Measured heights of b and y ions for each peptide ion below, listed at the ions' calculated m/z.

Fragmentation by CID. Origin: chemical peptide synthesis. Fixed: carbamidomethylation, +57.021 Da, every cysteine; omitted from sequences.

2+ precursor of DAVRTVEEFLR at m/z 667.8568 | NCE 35
1. (1160.595,57) (b10)
2. (1148.642,1) (y9)
3. (1049.574,1) (y8)
4. (1047.510,59) (b9)
5. (900.442,113) (b8)
6. (893.473,117) (y7)
7. (792.425,47) (y6)
8. (771.400,110) (b7)
9. (693.357,45) (y5)
10. (642.357,17) (b6)
11. (610.343,999) (y10²⁺)
12. (580.801,4) (b10²⁺)
13. (574.825,30) (y9²⁺)
14. (564.314,142) (y4)
15. (543.289,10) (b5)
16. (525.291,22) (y8²⁺)
17. (524.259,21) (b9²⁺)
18. (447.240,1) (y7²⁺)
19. (442.241,24) (b4)
20. (435.271,110) (y3)
21. (386.203,1) (b7²⁺)
22. (347.182,1) (y5²⁺)
23. (321.682,1) (b6²⁺)
24. (288.203,9) (y2)
25. (286.140,7) (b3)
26. (272.148,2) (b5²⁺)
27. (187.071,2) (b2)

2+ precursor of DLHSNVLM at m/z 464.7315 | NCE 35
1. (813.429,3) (y7)
2. (779.405,999) (b7)
3. (700.345,40) (y6)
4. (666.321,538) (b6)
5. (567.252,35) (b5)
6. (563.286,97) (y5)
7. (476.254,6) (y4)
8. (453.209,53) (b4)
9. (407.218,299) (y7²⁺)
10. (390.206,361) (b7²⁺)
11. (366.177,27) (b3)
12. (362.211,12) (y3)
13. (284.130,8) (b5²⁺)
14. (263.142,251) (y2)
15. (229.118,29) (b2)
16. (227.108,27) (b4²⁺)
17. (150.058,270) (y1)

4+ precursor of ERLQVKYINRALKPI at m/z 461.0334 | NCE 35
1. (1215.757,1) (y10)
2. (1144.647,1) (b9)
3. (1087.662,9) (y9)
4. (1030.604,1) (b8)
5. (924.599,8) (y8)
6. (917.520,5) (b7)
7. (855.512,1) (b14²⁺)
8. (811.515,45) (y7)
9. (806.986,713) (b13²⁺)
10. (778.488,1) (y13²⁺)
11. (754.457,160) (b6)
12. (742.938,263) (b12²⁺)
13. (721.946,27) (y12²⁺)
14. (697.472,88) (y6)
15. (686.396,61) (b11²⁺)
16. (657.916,137) (y11²⁺)
17. (650.878,18) (b10²⁺)
18. (626.362,804) (b5)
19. (608.382,608) (y10²⁺)
20. (572.827,17) (b9²⁺)
21. (571.361,671) (y14³⁺)
22. (544.335,999) (y9²⁺)
23. (541.371,96) (y5)
24. (527.294,458) (b4)
25. (515.806,48) (b8²⁺)
26. (495.628,256) (b12³⁺)
27. (481.633,29) (y12³⁺)
28. (470.334,45) (y4)
29. (462.803,16) (y8²⁺)
30. (438.947,89) (y11³⁺)
31. (434.254,282) (b10³⁺)
32. (406.261,261) (y7²⁺)
33. (399.235,51) (b3)
34. (382.221,17) (b9³⁺)
35. (377.732,18) (b6²⁺)
36. (363.226,66) (y9³⁺)
37. (357.250,61) (y3)
38. (349.240,22) (y6²⁺)
39. (344.206,8) (b8³⁺)
40. (313.685,22) (b5²⁺)
41. (308.871,5) (y8³⁺)
42. (286.151,49) (b2)
43. (271.189,8) (y5²⁺)
44. (271.176,8) (y7³⁺)
45. (264.150,30) (b4²⁺)
46. (252.157,3) (b6³⁺)
47. (233.162,3) (y6³⁺)
48. (229.155,746) (y2)
49. (200.121,3) (b3²⁺)
50. (179.128,1) (y3²⁺)
51. (132.102,2) (y1)

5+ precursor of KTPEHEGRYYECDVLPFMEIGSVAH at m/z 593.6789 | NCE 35
1. (1877.849,2) (b15)
2. (1866.840,2) (y16)
3. (1200.608,3) (y11)
4. (1186.538,3) (y20²⁺)
5. (1093.506,3) (y18²⁺)
6. (1087.524,21) (y10)
7. (1061.489,126) (b17²⁺)
8. (1015.455,9) (y17²⁺)
9. (990.471,38) (y9)
10. (987.954,1) (b16²⁺)
11. (946.095,13) (y24³⁺)
12. (939.428,385) (b15²⁺)
13. (935.469,9) (b8)
14. (933.924,4) (y16²⁺)
15. (913.424,18) (b23³⁺)
16. (912.412,18) (y23³⁺)
17. (882.886,151) (b14²⁺)
18. (880.402,2) (b22³⁺)
19. (880.062,2) (y22³⁺)
20. (852.392,34) (y15²⁺)
21. (851.391,32) (b21³⁺)
22. (843.403,35) (y8)
23. (837.047,15) (y21³⁺)
24. (833.352,50) (b13²⁺)
25. (832.384,17) (b20³⁺)
26. (794.689,496) (b19³⁺)
27. (791.361,36) (y20³⁺)
28. (787.871,43) (y14²⁺)
29. (779.368,21) (b7)
30. (775.838,102) (b12²⁺)
31. (729.340,63) (y18³⁺)
32. (722.347,19) (b6)
33. (712.362,220) (y7)
34. (707.995,856) (b17³⁺)
35. (658.972,140) (b16³⁺)
36. (650.342,28) (y12²⁺)
37. (631.302,78) (b10²⁺)
38. (626.621,373) (b15³⁺)
39. (593.304,7) (b5)
40. (588.926,6) (b14³⁺)
41. (583.320,335) (y6)
42. (555.904,133) (b13³⁺)
43. (544.266,90) (y10²⁺)
44. (517.561,50) (b12³⁺)
45. (495.739,53) (y9²⁺)
46. (470.236,999) (y5)
47. (468.238,44) (b8²⁺)
48. (456.245,28) (b4)
49. (422.205,79) (y8²⁺)
50. (421.204,33) (b10³⁺)
51. (413.214,204) (y4)
52. (390.188,15) (b7²⁺)
53. (356.685,32) (y7²⁺)
54. (327.203,14) (b3)
55. (326.182,41) (y3)
56. (312.495,34) (b8³⁺)
57. (297.156,13) (b5²⁺)
58. (292.164,44) (y6²⁺)
59. (260.461,7) (b7³⁺)
60. (230.150,15) (b2)
61. (227.114,32) (y2)
62. (198.440,8) (b5³⁺)

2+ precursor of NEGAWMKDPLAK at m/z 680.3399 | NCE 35
1. (1245.630,1) (y11)
2. (1213.567,100) (b11)
3. (1142.530,63) (b10)
4. (1116.587,61) (y10)
5. (1059.566,26) (y9)
6. (1029.446,7) (b9)
7. (988.528,175) (y8)
8. (932.393,999) (b8)
9. (817.366,23) (b7)
10. (802.449,146) (y7)
11. (689.271,62) (b6)
12. (671.409,420) (y6)
13. (623.318,102) (y11²⁺)
14. (607.287,37) (b11²⁺)
15. (571.769,15) (b10²⁺)
16. (558.797,223) (y10²⁺)
17. (543.314,82) (y5)
18. (530.286,34) (y9²⁺)
19. (515.227,19) (b9²⁺)
20. (494.768,35) (y8²⁺)
21. (428.287,884) (y4)
22. (409.187,8) (b7²⁺)
23. (372.151,55) (b4)
24. (336.208,1) (y6²⁺)
25. (331.234,18) (y3)
26. (301.114,49) (b3)
27. (244.093,42) (b2)
28. (218.150,47) (y2)

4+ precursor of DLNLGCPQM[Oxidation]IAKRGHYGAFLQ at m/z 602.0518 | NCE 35
1. (1360.748,1) (y12)
2. (1247.664,1) (y11)
3. (1229.565,1) (b11)
4. (1158.528,1) (b10)
5. (1073.520,20) (b19²⁺)
6. (1048.532,1) (y9)
7. (1045.444,1) (b9)
8. (999.985,4) (b18²⁺)
9. (975.477,52) (y17²⁺)
10. (964.467,1) (b17²⁺)
11. (946.967,9) (y16²⁺)
12. (935.956,1) (b16²⁺)
13. (898.409,2) (b8)
14. (892.431,1) (y8)
15. (866.951,31) (y15²⁺)
16. (854.424,5) (b15²⁺)
17. (835.410,3) (y7)
18. (818.425,9) (y14²⁺)
19. (785.895,7) (b14²⁺)
20. (757.384,5) (b13²⁺)
21. (754.396,518) (y13²⁺)
22. (753.710,518) (b20³⁺)
23. (726.363,999) (y19³⁺)
24. (716.016,162) (b19³⁺)
25. (698.351,8) (y6)
26. (688.349,264) (y18³⁺)
27. (679.334,13) (b12²⁺)
28. (673.297,26) (b6)
29. (666.993,14) (b18³⁺)
30. (650.654,581) (y17³⁺)
31. (643.314,6) (b17³⁺)
32. (631.647,62) (y16³⁺)
33. (624.336,4) (y11²⁺)
34. (624.307,4) (b16³⁺)
35. (588.817,36) (y10²⁺)
36. (578.303,57) (y15³⁺)
37. (569.952,32) (b15³⁺)
38. (535.287,19) (y5)
39. (524.266,11) (b14³⁺)
40. (513.267,12) (b5)
41. (505.259,3) (b13³⁺)
42. (503.266,7) (y13³⁺)
43. (478.266,6) (y4)
44. (456.245,113) (b4)
45. (454.254,4) (y12³⁺)
46. (446.719,4) (y8²⁺)
47. (407.229,8) (y3)
48. (350.182,1) (y9³⁺)
49. (343.161,111) (b3)
50. (260.160,19) (y2)
51. (229.118,86) (b2)

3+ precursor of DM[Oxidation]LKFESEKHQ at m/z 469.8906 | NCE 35
1. (1124.529,30) (b9)
2. (1032.511,2) (y8)
3. (996.434,24) (b8)
4. (904.416,78) (y7)
5. (867.392,13) (b7)
6. (780.360,135) (b6)
7. (757.348,41) (y6)
8. (651.317,73) (b5)
9. (646.819,43) (y10²⁺)
10. (631.298,327) (b10²⁺)
11. (628.305,240) (y5)
12. (573.301,999) (y9²⁺)
13. (562.768,20) (b9²⁺)
14. (541.273,104) (y4)
15. (516.759,420) (y8²⁺)
16. (504.249,40) (b4)
17. (498.721,13) (b8²⁺)
18. (452.712,262) (y7²⁺)
19. (434.199,101) (b7²⁺)
20. (412.230,180) (y3)
21. (390.683,79) (b6²⁺)
22. (379.177,31) (y6²⁺)
23. (376.154,136) (b3)
24. (326.162,9) (b5²⁺)
25. (314.656,633) (y5²⁺)
26. (284.135,135) (y2)
27. (271.140,11) (y4²⁺)
28. (263.070,220) (b2)
29. (206.619,32) (y3²⁺)
30. (147.076,61) (y1)

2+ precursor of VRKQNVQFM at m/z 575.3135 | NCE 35
1. (1050.551,1) (y8)
2. (1000.569,97) (b8)
3. (894.450,64) (y7)
4. (853.500,570) (b7)
5. (766.355,16) (y6)
6. (725.442,363) (b6)
7. (638.297,13) (y5)
8. (626.373,111) (b5)
9. (525.779,49) (y8²⁺)
10. (524.254,39) (y4)
11. (512.330,125) (b4)
12. (500.788,999) (b8²⁺)
13. (447.729,15) (y7²⁺)
14. (427.254,267) (b7²⁺)
15. (425.185,81) (y3)
16. (384.272,67) (b3)
17. (363.224,44) (b6²⁺)
18. (297.127,300) (y2)
19. (256.177,82) (b2)

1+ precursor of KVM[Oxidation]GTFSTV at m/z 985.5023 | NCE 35
1. (868.423,999) (b8)
2. (857.407,273) (y8)
3. (767.376,552) (b7)
4. (758.339,406) (y7)
5. (680.344,611) (b6)
6. (611.304,67) (y6)
7. (554.282,31) (y5)
8. (533.275,211) (b5)
9. (453.234,161) (y4)
10. (432.228,38) (b4)
11. (375.206,125) (b3)
12. (306.166,48) (y3)

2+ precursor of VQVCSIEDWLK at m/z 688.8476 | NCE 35
1. (1230.582,76) (b10)
2. (1149.561,999) (y9)
3. (1117.498,39) (b9)
4. (1050.492,508) (y8)
5. (931.419,52) (b8)
6. (890.462,264) (y7)
7. (816.392,46) (b7)
8. (803.430,73) (y6)
9. (639.313,80) (y10²⁺)
10. (575.284,81) (y9²⁺)
11. (574.265,15) (b5)
12. (561.303,116) (y4)
13. (525.750,5) (y8²⁺)
14. (487.233,42) (b4)
15. (446.276,76) (y3)
16. (345.676,2) (y5²⁺)
17. (327.203,132) (b3)
18. (260.197,31) (y2)
19. (228.134,194) (b2)